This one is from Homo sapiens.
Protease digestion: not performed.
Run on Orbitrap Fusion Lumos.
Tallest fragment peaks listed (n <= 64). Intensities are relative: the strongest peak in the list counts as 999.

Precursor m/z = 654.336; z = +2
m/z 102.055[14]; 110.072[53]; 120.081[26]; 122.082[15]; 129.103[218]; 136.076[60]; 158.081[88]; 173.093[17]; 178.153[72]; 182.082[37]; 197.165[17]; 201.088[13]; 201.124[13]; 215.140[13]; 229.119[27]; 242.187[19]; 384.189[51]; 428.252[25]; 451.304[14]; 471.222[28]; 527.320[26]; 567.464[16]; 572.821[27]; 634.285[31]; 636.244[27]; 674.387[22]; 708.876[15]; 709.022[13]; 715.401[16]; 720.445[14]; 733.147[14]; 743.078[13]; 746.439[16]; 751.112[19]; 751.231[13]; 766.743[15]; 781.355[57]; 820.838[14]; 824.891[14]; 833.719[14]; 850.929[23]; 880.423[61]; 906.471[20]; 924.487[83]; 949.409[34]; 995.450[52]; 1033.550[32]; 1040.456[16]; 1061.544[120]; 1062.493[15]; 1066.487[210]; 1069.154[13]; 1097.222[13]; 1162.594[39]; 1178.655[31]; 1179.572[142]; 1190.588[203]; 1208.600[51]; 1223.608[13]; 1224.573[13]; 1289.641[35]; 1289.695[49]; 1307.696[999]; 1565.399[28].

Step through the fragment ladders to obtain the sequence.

For precursor m/z 654.336 and charge 2+: neutral mass 1306.657 Da.

y-ion series, C-terminus onward, starting at 19.018 (water plus a proton):
y? 384.189: +365.171 = a stretch of undetermined residues
y? 471.222: +87.033 = S
y? 634.285: +163.063 = Y
y? 781.355: +147.070 = F
y? 880.423: +99.068 = V
y? 995.450: +115.027 = D
y? 1066.487: +71.037 = A
y? 1179.572: +113.085 = L/I
What remains between the final y ion and the whole peptide (MH+)? 128.09 = K

b ions read from the N-terminal end; the starting point is a proton (1.007):
b2 242.187: +241.180 = possibly K + L/I
b? 428.252: +186.065 = possibly W, or A + D, or E + G
b? 527.320: +99.068 = V
b? 674.387: +147.067 = F
b? 924.487: +250.100 = possibly S + Y
b? 1061.544: +137.057 = H
b? 1190.588: +129.044 = E
Going from the last b ion to the whole peptide (MH+ minus water): 99.07 = V

This spectrum was matched to KLADVFYSHEV, which has a computed mass of 1306.656 Da. Note that the steps do not separate L from I.

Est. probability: 0.99
What each peak is:
* 102.055 = immonium E
* 110.072 = immonium H
* 120.081 = immonium F
* 136.076 = immonium Y
* 229.119 = y2-H2O
* 242.187 = b2
* 384.189 = y3
* 428.252 = b4
* 471.222 = y4
* 527.320 = b5
* 634.285 = y5
* 674.387 = b6
* 781.355 = y6
* 880.423 = y7
* 906.471 = b8-H2O
* 924.487 = b8
* 995.450 = y8
* 1033.550 = a9
* 1061.544 = b9
* 1066.487 = y9
* 1162.594 = a10
* 1179.572 = y10
* 1190.588 = b10